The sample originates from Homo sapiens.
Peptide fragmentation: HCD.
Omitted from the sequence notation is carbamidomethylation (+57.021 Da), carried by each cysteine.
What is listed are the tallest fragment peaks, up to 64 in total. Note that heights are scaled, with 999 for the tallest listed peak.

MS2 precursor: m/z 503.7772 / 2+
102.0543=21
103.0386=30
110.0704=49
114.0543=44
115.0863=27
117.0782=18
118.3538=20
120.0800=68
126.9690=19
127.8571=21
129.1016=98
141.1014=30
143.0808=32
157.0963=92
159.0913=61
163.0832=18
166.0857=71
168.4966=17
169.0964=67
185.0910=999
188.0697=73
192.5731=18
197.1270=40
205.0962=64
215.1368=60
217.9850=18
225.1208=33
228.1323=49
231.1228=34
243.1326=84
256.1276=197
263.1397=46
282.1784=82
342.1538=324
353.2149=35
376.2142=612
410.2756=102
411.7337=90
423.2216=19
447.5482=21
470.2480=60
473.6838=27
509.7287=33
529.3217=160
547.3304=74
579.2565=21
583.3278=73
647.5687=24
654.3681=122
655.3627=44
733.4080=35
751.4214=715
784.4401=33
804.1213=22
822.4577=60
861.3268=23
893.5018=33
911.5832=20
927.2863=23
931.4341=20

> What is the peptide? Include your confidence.
(ac)-AAAPALKHW
Match probability: 0.99
Not ruled out: none close

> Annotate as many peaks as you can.
110.0704 is imm H | 114.0543 is b1 | 115.0863 is internal AA-CO | 141.1014 is internal AP-CO | 143.0808 is internal AA | 157.0963 is a2 | 159.0913 is imm W | 169.0964 is internal AP | 185.0910 is b2 | 205.0962 is y1 | 228.1323 is a3 | 256.1276 is b3 | 282.1784 is internal PAL | 342.1538 is y2 | 353.2149 is internal APAL | 376.2142 is y6²⁺ | 410.2756 is internal PALK | 411.7337 is y7²⁺ | 470.2480 is y3 | 547.3304 is internal PALKH | 583.3278 is y4 | 654.3681 is y5 | 751.4214 is y6 | 784.4401 is b8-H2O | 822.4577 is y7 | 893.5018 is y8

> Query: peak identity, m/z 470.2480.
At m/z 470.2480: y3, corresponding to the last 3 residues (KHW), charge 1+.

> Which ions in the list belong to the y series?
y1, y2, y3, y4, y5, y6, y7 and y8.

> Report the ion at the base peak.
m/z 185.0910: b2, the first 2 residues (AA), charge 1+.

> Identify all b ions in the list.
b1, b2 and b3.